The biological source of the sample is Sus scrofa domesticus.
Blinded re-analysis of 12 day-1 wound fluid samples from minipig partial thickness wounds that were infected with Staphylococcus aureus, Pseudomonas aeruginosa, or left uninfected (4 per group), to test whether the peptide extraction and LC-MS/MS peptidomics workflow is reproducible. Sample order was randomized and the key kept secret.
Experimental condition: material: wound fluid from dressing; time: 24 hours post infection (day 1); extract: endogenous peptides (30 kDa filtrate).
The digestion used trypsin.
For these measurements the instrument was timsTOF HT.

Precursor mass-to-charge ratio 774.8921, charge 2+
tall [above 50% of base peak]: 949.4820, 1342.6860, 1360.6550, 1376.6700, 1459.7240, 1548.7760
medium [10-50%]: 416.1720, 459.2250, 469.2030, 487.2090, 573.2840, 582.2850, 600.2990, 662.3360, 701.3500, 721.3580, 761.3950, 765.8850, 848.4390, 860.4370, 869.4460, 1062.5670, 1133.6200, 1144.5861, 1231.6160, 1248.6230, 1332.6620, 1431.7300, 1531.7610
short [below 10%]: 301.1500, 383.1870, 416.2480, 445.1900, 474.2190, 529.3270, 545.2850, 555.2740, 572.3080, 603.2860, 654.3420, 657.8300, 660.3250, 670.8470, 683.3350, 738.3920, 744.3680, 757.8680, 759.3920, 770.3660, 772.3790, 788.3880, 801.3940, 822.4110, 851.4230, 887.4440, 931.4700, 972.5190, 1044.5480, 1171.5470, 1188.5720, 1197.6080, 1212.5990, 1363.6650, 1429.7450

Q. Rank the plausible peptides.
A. TAQDALTSVKESEVA
Posterior probability: 99%

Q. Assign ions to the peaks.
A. {"y6+": 662.3360, "y7+": 761.3950, "y8+": 848.4390, "y9+": 949.4820, "y10+": 1062.5670, "y11+": 1133.6200, "y12+": 1248.6230, "y13+": 1376.6700, "b3+": 301.1500, "b4+": 416.1720, "b5+": 487.2090, "b6+": 600.2990, "b7+": 701.3500, "b8+": 788.3880, "b9+": 887.4440, "b11+": 1144.5861, "b12+": 1231.6160, "b13+": 1360.6550, "b14+": 1459.7240, "y7-NH3+": 744.3680, "y9-H2O+": 931.4700, "y10-H2O+": 1044.5480, "b5-H2O+": 469.2030, "b6-H2O+": 582.2850, "b7-H2O+": 683.3350, "b8-H2O+": 770.3660, "b9-H2O+": 869.4460, "b14-H2O++": 721.3580, "a13+": 1332.6620, "a14+": 1431.7300, "p-H2O++": 765.8850, "p+": 1548.7760, "internal TSVK": 416.2480, "internal ESEV": 445.1900, "internal KESE": 474.2190}

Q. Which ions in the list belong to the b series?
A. b3, b4, b5, b6, b7, b8, b9, b11, b12, b13 and b14.

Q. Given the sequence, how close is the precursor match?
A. Against the calculated m/z of 774.8912, the error is +1.1 ppm.